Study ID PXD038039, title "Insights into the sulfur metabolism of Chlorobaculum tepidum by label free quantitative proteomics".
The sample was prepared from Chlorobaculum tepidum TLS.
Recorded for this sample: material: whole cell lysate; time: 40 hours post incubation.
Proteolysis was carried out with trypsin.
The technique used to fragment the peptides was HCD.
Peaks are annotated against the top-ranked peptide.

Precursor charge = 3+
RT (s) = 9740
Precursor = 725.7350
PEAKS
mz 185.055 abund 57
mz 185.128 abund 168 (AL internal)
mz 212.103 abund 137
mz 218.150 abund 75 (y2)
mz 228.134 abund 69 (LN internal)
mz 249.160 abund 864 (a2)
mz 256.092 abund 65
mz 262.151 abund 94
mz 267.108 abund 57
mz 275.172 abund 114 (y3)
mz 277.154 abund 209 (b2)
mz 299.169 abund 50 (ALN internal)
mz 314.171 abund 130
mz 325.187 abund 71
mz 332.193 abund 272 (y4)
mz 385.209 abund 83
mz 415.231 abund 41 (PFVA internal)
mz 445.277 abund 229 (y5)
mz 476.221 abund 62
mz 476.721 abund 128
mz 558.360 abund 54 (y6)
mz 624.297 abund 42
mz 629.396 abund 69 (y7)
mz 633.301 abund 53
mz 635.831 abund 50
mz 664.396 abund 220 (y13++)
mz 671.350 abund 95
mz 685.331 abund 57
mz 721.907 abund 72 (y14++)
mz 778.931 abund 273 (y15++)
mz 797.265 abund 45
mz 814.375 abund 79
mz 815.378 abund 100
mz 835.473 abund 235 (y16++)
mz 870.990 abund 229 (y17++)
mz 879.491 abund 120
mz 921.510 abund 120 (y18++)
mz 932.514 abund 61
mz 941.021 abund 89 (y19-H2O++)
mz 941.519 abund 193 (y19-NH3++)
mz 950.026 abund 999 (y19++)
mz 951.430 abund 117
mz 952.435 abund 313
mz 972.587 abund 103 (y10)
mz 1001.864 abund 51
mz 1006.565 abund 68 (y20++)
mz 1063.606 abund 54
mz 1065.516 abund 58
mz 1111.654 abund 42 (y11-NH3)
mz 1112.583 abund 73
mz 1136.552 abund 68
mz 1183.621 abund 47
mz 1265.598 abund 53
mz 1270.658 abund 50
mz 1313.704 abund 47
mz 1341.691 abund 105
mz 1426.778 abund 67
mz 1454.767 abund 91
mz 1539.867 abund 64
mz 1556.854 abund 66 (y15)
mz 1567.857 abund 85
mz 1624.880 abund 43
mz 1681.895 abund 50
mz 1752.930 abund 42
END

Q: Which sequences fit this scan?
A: YLGTALNDAQRPFVAILGGAK
ID confidence: 99%
Could also be: nothing close

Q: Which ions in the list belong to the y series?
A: y2, y3, y4, y5, y6, y7, y10, y13, y14, y15, y16, y17, y18, y19 and y20.

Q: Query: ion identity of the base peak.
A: The signal at m/z 950.026 corresponds to y19++, namely the last 19 residues (GTALNDAQRPFVAILGGAK), charge 2+.

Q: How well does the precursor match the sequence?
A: The error is -0.7 ppm relative to the theoretical m/z of 725.7355.

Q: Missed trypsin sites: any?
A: No missed cleavages.